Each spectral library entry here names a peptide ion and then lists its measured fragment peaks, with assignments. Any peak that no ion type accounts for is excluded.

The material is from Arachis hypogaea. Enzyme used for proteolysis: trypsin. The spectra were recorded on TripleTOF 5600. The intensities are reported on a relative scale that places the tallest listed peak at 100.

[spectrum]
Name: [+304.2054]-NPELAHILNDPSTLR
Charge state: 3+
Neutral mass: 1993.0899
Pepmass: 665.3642
[110.072 50.3] imm(H)
[175.121 12.4] y1
[223.155 7.3] int(HI-CO)
[251.151 5.9] int(HI)
[268.129 6.0] int(PST-H2O)
[271.176 3.1] y2-NH3
[286.142 4.8] int(PST)
[305.212 4.7] whole tag
[322.188 5.7] int(LAH)
[391.266 3.0] a1
[419.252 58.4] b1
[483.777 2.5] b6(2+)
[516.304 4.3] b2
[540.314 2.7] b7(2+)
[555.324 3.9] y5-H2O
[556.318 7.7] y5-NH3
[573.334 100.0] y5
[617.361 3.7] a3
[645.348 17.9] b3
[688.364 3.5] y6
[758.446 11.0] b4
[802.416 6.4] y7
[829.462 27.5] b5
[915.501 12.5] y8
[938.531 4.8] a6
[966.516 10.0] b6
[1028.568 6.7] y9
Estimated probability: 99%

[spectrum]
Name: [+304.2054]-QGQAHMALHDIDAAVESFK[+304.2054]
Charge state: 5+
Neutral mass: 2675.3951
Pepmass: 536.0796
[102.055 9.7] imm(E)
[110.071 54.3] imm(H)
[253.094 12.4] int(HD)
[305.209 14.6] whole tag
[433.272 10.9] b1
[451.318 100.0] y1
[481.199 6.4] int(HDID)
[490.288 9.3] b2
[564.944 10.3] b13(3+)
[571.301 12.4] b8(2+)
[598.390 15.9] y2
[618.342 15.4] b3
[661.388 6.8] a4
[685.413 9.1] y3
[689.391 13.3] b4
[697.353 13.0] b10(2+)
[798.446 10.0] a5
[826.447 19.2] b5
[846.939 6.4] b13(2+)
[957.479 19.5] b6
[1028.513 37.4] b7
[1141.620 8.3] b8
[1393.689 39.7] b10
[1621.802 72.9] b12
[1692.823 15.2] b13
[1763.861 13.2] b14
Estimated probability: 99%

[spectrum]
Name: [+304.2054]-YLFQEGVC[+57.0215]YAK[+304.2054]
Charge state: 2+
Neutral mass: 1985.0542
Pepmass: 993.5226
[305.214 31.1] whole tag
[440.289 16.9] a1
[451.320 57.2] y1
[468.272 100.0] b1
[522.355 29.3] y2
[581.347 42.1] b2
[685.415 12.6] y3
[728.420 42.1] b3
[845.453 29.3] y4
[856.477 31.0] b4
[984.529 13.2] precursor-H2O(2+)
[985.542 23.7] b5
[1001.545 27.4] y6
[1042.541 27.3] b6
[1130.583 22.4] y7
[1141.605 14.7] b7
[1258.619 20.4] y8
[1301.656 28.7] b8
[1405.680 16.8] y9
[1464.703 12.4] b9
Estimated probability: 99%

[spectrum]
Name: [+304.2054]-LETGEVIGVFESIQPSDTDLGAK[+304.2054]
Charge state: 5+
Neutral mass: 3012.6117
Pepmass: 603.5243
[305.210 34.6] whole tag
[418.293 77.3] b1
[451.320 79.7] y1
[516.191 49.1] int(PSDTD)
[522.351 54.3] y2
[547.328 44.0] b2
[579.369 100.0] y3
[648.388 16.4] b3
[705.414 24.8] b4
[834.460 90.6] b5
[933.513 58.5] b6
[1046.624 15.4] b7
[1103.603 20.4] b8
Estimated probability: 99%

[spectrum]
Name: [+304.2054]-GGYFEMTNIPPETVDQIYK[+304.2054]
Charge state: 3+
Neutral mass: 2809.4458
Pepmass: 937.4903
[136.078 14.8] imm(Y)
[324.153 18.8] int(PPE)
[362.230 22.4] b1
[419.252 23.7] b2
[451.315 59.7] y1
[554.320 16.1] a3
[582.320 67.6] b3
[614.379 65.1] y2
[701.391 19.3] a4
[727.464 17.4] y3
[729.374 56.9] b4
[830.425 15.1] a5
[858.427 100.0] b5
[970.528 13.6] y5
[989.462 22.2] b6
[1072.496 20.4] b7-H2O
[1090.510 12.6] b7
[1186.563 12.0] b8-H2O
[1204.576 71.4] b8
[1317.634 36.1] b9
[1396.750 10.7] y9
[1493.815 31.5] y10
Estimated probability: 99%